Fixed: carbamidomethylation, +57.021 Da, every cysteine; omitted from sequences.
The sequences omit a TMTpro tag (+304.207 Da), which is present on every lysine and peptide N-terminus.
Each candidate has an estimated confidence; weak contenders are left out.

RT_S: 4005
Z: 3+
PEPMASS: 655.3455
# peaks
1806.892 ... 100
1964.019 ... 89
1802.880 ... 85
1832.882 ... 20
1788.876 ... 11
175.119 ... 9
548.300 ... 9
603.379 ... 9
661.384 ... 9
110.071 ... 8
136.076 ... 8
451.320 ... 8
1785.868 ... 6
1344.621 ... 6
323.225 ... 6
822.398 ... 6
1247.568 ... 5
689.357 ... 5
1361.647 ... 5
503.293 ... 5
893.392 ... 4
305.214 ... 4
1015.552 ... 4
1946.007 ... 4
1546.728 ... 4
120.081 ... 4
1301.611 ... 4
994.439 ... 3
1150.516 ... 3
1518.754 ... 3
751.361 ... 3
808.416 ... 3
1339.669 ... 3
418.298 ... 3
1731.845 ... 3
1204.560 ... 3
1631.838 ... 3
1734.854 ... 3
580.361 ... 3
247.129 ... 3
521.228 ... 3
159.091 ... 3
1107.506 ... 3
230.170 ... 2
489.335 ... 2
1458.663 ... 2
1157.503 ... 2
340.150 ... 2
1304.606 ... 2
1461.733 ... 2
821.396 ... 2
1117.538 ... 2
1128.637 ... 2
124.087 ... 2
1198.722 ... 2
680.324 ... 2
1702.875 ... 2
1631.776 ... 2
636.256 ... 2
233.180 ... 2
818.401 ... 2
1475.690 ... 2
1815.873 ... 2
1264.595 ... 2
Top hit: LANPPPMVEGEGLASR with a sodium ion in place of a proton (+21.982 Da); the site is not settled
Estimated confidence: 0.40
Ion assignments: 175.119 -> y1+, 503.293 -> y5+, 689.357 -> y7+, 1264.595 -> y12+, 1361.647 -> y13+, 1475.690 -> y14+, 1546.728 -> y15+, 418.298 -> b1+, 489.335 -> b2+, 603.379 -> b3+, 1461.733 -> b11+, 1518.754 -> b12+, 1631.838 -> b13+, 1702.875 -> b14+, 1150.516 -> y11-NH3+, 1247.568 -> y12-NH3+, 1344.621 -> y13-NH3+, 1458.663 -> y14-NH3+, 1964.019 -> p+, 305.214 -> cleaved tag

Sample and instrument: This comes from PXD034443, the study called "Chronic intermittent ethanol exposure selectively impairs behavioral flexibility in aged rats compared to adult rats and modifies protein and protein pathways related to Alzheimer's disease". organism=Rattus norvegicus. Recorded for this sample: material: hippocampus; time: aged (70 weeks old at start); tmt mix: ethanol gavage and water gavage rats; fraction: 23. The peptides result from digestion with trypsin. Analysis was carried out on Q Exactive HF.